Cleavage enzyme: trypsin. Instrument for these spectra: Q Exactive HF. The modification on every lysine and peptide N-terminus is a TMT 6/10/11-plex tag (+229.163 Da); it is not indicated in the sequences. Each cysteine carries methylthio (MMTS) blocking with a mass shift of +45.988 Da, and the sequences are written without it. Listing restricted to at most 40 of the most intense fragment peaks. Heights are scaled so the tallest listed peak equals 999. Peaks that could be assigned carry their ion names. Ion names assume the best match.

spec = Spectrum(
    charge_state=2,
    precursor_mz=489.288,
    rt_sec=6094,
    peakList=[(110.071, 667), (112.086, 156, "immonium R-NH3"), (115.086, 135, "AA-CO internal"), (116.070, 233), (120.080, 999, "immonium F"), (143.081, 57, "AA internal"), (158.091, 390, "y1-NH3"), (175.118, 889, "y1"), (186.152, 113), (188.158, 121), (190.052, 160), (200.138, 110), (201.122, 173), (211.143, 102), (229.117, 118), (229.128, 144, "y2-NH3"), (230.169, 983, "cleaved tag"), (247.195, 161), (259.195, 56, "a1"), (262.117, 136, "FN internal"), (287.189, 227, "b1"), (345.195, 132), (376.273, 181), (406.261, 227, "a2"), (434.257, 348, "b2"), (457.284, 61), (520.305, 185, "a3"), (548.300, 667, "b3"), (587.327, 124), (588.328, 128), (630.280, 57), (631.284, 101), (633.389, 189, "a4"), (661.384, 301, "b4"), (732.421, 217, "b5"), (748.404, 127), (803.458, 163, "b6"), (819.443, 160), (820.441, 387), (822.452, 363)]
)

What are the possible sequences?
GFNLAAR
Estimated probability: 98%